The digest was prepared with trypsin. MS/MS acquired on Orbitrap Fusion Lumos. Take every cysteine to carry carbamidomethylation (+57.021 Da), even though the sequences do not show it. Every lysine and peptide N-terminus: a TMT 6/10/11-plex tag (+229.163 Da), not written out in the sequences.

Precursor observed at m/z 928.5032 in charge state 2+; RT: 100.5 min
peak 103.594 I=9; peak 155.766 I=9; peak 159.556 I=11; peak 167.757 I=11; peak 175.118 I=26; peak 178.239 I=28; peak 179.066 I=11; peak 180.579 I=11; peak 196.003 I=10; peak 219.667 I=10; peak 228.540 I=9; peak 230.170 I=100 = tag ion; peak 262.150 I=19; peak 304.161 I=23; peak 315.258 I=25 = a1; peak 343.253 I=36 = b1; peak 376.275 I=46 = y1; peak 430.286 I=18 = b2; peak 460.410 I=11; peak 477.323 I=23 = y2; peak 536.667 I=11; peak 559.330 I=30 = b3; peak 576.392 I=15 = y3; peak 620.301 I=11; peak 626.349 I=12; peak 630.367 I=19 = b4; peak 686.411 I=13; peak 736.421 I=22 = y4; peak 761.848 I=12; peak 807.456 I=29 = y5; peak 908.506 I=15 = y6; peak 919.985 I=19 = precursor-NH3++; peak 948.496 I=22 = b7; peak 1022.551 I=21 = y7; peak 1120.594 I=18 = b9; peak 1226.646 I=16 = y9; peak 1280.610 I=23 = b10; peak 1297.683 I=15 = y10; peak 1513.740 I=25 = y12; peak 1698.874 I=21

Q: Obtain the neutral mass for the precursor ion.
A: Using (m/z − 1.00728) × 2, the mass is 1854.992 Da.

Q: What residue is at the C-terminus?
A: Lysine [K].

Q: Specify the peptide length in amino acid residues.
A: 13 residues long.

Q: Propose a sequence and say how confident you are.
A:
- LSEAGFNTACVTK [0.99]